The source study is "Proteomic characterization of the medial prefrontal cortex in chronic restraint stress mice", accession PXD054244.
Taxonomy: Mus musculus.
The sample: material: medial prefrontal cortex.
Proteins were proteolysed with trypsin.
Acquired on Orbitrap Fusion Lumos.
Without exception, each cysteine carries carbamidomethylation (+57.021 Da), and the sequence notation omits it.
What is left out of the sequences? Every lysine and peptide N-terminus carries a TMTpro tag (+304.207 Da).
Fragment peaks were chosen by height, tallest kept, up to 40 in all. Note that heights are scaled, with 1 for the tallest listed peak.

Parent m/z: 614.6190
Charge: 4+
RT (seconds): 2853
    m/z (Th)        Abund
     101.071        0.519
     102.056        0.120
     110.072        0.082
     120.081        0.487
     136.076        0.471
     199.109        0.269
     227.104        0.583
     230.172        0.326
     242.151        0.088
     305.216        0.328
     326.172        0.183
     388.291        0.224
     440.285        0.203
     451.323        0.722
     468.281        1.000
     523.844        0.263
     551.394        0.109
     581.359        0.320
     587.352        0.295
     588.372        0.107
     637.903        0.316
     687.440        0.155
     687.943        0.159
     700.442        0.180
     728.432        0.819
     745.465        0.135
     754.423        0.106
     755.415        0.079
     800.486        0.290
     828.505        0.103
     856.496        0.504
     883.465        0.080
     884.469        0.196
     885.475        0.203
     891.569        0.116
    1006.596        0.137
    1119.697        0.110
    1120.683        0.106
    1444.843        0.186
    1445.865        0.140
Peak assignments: 451.323 y1, 523.844 y3++, 581.359 y4++, 637.903 y5++, 687.440 y6++, 800.486 y8++, 468.281 b1, 728.432 b3, 856.496 b4, 440.285 a1, 587.352 a2, 700.442 a3, 199.109 internal-PE-CO, 227.104 internal-PE, 242.151 internal-LQ, 326.172 internal-PEV, 101.071 immonium Q, 102.056 immonium E, 120.081 immonium F, 136.076 immonium Y, 305.216 cleaved tag, 687.943 y6++ 13C
Putative IDs:
  YFLQPEVLDKYK (99%)
Error: +5.1 ppm
Cleavages seen: 8 of 11
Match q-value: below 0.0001
Source protein: Neutral cholesterol ester hydrolase 1 (Nceh1, Q8BLF1)
Location: 168-179
Observed mass: 2454.447 Da